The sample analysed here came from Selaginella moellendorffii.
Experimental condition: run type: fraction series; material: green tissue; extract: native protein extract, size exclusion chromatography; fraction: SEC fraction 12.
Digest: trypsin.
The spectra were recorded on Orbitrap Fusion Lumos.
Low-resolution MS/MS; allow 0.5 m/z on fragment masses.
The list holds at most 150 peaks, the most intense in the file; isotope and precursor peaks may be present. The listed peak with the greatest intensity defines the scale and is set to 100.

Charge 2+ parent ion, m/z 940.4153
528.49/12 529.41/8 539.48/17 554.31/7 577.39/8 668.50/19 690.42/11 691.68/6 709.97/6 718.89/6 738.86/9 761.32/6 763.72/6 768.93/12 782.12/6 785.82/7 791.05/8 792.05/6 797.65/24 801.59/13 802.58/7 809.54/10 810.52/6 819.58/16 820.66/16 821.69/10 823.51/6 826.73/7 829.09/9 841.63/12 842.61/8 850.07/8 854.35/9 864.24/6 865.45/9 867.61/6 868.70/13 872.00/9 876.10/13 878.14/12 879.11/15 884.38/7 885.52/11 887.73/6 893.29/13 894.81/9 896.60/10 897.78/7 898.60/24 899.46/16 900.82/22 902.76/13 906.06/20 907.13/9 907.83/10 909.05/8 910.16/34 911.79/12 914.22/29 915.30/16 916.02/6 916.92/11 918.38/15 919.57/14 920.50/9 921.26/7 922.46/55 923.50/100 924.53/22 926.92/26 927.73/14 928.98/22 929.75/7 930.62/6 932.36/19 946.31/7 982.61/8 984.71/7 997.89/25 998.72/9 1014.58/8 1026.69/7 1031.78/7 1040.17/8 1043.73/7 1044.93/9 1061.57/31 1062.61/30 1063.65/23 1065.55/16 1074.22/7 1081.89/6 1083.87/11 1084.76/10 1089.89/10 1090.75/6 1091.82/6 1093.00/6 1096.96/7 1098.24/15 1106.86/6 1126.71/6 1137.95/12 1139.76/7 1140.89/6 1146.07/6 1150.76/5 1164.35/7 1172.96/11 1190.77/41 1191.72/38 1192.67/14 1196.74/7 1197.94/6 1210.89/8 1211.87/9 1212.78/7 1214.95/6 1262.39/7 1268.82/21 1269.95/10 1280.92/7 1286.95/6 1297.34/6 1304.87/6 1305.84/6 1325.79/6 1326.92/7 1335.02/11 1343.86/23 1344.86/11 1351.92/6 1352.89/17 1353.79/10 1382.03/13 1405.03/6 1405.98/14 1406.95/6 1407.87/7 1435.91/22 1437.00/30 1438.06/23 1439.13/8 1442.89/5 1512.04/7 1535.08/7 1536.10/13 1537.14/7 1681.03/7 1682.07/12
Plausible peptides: {"AQFETLEYTEDDYQK": "90%"}
Mods: none; Elemental formula: C83H118N18O32; Mass error: +0.0 ppm; Share of listed intensity explained: 15%; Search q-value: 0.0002
Peak annotations: 668.50 [y5], 797.65 [y6], 898.60 [y7], 1061.57 [y8], 1190.77 [y9], 1681.03 [y13], 577.39 [b5], 690.42 [b6], 819.58 [b7], 982.61 [b8], 1083.87 [b9], 1442.89 [b12], 1043.73 [y8-18], 801.59 [b7-18], 899.46 [y7+i], 1191.72 [y9+i]